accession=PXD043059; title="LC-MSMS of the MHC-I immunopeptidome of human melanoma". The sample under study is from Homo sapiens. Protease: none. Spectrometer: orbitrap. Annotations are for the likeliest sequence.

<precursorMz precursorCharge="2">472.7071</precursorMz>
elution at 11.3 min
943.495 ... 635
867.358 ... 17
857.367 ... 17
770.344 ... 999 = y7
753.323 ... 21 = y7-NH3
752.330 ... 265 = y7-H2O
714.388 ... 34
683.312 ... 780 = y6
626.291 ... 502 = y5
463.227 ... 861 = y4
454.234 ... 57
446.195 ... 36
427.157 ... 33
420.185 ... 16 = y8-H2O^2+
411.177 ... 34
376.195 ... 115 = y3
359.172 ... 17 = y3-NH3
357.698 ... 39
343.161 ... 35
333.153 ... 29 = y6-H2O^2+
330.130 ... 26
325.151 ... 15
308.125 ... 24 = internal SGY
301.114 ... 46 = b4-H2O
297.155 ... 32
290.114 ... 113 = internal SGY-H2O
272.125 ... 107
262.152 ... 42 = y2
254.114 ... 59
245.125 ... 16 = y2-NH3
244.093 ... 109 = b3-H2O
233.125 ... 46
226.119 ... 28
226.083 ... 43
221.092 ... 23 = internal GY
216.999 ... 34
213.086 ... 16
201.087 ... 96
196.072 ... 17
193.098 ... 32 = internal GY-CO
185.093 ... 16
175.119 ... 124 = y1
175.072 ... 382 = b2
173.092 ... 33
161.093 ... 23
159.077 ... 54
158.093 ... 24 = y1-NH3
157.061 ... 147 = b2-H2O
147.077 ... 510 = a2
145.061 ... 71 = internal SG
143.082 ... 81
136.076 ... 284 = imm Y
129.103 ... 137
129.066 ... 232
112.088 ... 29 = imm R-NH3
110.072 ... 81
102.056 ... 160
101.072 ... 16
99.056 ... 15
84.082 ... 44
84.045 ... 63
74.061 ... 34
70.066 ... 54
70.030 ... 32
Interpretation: SSSGYSNSR
Assignment confidence: very strong, 99%
Modifications: none | Chemical formula: C36H57N13O17 | Calculated mass: 943.3995 Da | Precursor error: +0.1 ppm | Share of listed intensity explained: 69% | Bonds covered: 7 of 8 | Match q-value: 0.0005 | Species: Homo sapiens | Observed mass: 943.400 Da | Residues the ladder does not order: none